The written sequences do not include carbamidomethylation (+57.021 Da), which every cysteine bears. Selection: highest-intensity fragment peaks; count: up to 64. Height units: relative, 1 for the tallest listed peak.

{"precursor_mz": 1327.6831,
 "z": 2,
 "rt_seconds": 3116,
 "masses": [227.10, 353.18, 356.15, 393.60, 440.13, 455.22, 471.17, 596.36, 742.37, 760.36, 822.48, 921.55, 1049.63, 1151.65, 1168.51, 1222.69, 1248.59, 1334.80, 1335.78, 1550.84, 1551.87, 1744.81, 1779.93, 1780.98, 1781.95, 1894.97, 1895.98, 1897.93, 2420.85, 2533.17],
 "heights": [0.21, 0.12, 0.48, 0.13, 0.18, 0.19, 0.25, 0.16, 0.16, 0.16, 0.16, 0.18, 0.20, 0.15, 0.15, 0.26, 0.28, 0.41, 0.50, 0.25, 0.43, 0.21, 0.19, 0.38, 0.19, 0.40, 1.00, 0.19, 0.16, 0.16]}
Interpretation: RPLIDQVVQTALSETQDPEEVSVT 0.90
PTMs: none
Elemental formula: C113H188N30O43
Theoretical neutral mass: 2653.3447 Da
Precursor error: +2.6 ppm
Protein's organism: Homo sapiens
Cleavage: one end was not made by the enzyme
Order not fixed by the main ion series: R1-V7, T10-L12, S13-E14, T15-Q16, P18-T24
Assigned peaks: int. DPEE = 471.17; y(7)-18 = 742.37; y(7) = 760.36; b(7) = 822.48; b(8) = 921.55; b(9) = 1049.63; b(12) = 1334.80; b(14) = 1550.84; b(16) = 1779.93; b(17) = 1894.97

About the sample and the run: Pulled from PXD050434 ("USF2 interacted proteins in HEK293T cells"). Species: Homo sapiens. Recorded for this sample: strain: HEK293T; material: cells; genotype: overexpression of GFP-USF2; treatment: GFP-Trap pull-down (bait GFP-USF2); extract: GFP-Trap eluate. Proteins were subjected to digestion with trypsin. Spectra were acquired by HCD fragmentation; the instrument was Orbitrap Exploris 240.